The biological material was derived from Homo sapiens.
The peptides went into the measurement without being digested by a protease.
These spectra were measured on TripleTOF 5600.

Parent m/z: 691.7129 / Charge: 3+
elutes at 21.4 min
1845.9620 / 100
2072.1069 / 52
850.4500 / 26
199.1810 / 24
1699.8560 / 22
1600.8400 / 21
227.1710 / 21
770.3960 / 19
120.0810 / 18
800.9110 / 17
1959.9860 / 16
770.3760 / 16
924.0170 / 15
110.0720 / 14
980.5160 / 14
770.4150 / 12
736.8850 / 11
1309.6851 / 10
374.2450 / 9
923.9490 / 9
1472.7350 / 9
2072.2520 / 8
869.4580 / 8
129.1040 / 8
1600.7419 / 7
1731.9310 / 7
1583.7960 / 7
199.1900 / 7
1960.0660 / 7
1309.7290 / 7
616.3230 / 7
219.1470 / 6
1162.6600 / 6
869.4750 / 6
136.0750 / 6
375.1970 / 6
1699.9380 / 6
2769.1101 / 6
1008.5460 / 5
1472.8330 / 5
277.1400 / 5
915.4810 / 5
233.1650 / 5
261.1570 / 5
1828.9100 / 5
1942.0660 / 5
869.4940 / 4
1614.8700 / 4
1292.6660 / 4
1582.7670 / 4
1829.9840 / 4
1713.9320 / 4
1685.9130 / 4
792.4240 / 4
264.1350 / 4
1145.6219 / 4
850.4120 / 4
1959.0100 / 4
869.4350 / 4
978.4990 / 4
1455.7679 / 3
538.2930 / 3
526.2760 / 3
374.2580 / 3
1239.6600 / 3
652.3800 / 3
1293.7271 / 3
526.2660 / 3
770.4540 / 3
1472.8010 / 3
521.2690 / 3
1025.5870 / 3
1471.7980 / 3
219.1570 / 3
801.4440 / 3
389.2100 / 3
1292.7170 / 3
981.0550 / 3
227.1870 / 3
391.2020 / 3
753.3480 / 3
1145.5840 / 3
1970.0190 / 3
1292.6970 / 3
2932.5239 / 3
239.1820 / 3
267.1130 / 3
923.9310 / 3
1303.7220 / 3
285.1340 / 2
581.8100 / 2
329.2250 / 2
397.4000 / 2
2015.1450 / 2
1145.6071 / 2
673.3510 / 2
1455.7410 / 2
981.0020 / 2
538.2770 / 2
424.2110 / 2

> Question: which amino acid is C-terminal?
D = aspartate.

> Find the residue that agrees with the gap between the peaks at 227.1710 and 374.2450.
It works out to 147.0740, which fits phenylalanine (F) (residue mass 147.0684).

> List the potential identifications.
ILFVQYFHRVPFHRVD
Assignment confidence: firm, 99%

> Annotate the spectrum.
850.45 (y13++), 199.18 (a2), 1699.86 (y13), 1600.84 (y12), 227.17 (b2), 770.40 (y6), 120.08 (F immonium), 800.91 (y12++), 110.07 (H immonium), 980.52 (y15++), 736.89 (y11++), 1309.69 (y10), 374.25 (b3), 923.95 (y14++), 1472.74 (y11), 869.46 (y7), 1583.80 (y12-NH3), 1960.07 (y15), 616.32 (y14+++), 1162.66 (y9), 136.08 (Y immonium), 375.20 (int(FVQ)), 1008.55 (y8-NH3), 915.48 (y14-NH3++), 233.17 (int(LF-CO)), 261.16 (int(LF)), 1828.91 (y14-H2O), 1942.07 (y15-H2O), 1292.67 (y10-NH3), 1582.77 (y12-H2O), 1829.98 (y14-NH3), 792.42 (y12-NH3++), 538.29 (int(PFHR)), 526.28 (y4), 652.38 (b10++), 1025.59 (y8), 389.21 (y3), 391.20 (int(VQY)), 753.35 (y6-NH3), 1303.72 (b10), 285.13 (int(FH)), 581.81 (y9++), 1145.61 (y9-NH3), 673.35 (y5), 1455.74 (y11-NH3), 981.00 (y15++ M+1)